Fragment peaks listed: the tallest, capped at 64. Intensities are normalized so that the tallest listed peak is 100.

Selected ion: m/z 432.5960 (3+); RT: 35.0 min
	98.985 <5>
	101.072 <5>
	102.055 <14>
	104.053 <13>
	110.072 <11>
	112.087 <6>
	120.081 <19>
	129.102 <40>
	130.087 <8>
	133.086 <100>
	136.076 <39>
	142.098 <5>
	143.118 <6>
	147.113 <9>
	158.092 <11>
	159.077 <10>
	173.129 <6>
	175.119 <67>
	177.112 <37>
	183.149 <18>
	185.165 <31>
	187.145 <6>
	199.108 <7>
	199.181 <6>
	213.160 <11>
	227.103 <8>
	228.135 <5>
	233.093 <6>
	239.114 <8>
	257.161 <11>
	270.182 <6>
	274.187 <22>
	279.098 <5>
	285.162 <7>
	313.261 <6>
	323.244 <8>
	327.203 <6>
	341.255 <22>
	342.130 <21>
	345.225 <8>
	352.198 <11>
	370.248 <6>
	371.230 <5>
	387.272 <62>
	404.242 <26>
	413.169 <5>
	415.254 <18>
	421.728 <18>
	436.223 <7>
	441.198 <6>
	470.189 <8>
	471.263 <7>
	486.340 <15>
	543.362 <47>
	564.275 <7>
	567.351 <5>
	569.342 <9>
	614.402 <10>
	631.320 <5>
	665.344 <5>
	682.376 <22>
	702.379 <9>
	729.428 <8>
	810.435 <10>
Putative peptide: KIVPEDAGVIVR
Match confidence: near certain, 99%
Modifications: none
Formula: C58H102N16O17
Monoisotopic mass: 1294.7609 Da
Protein: Rne/Rng family ribonuclease (OGH68_11815, A0ABY6I5J3)
Species: Streptomyces peucetius
Observed mass: 1294.766 Da
Order not fixed by the main ion series: K1-V3, P4-E5
Ions assigned: 102.055: E immonium | 112.087: R-NH3 immonium | 158.092: y1-NH3 | 175.119: y1 | 228.135: internal AGV | 257.161: y2-NH3 | 270.182: internal GVI | 274.187: y2 | 313.261: a3 | 323.244: b3-H2O | 341.255: b3 | 342.130: internal PED | 370.248: y3-NH3 | 387.272: y3 | 413.169: internal PEDA | 441.198: internal VPED | 470.189: internal PEDAG | 486.340: y4 | 543.362: y5 | 567.351: b5 | 614.402: y6 | 665.344: b6-NH3 | 682.376: b6 | 729.428: y7 | 810.435: b8

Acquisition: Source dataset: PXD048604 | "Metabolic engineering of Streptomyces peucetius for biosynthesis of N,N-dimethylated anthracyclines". This sample is of Streptomyces peucetius subsp. caesius origin. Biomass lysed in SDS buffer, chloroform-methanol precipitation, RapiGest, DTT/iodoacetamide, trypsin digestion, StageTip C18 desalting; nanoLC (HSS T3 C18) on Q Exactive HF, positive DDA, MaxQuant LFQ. Digestion enzyme: trypsin. The peptide ions were fragmented by HCD; the mass spectrometer was Q Exactive HF.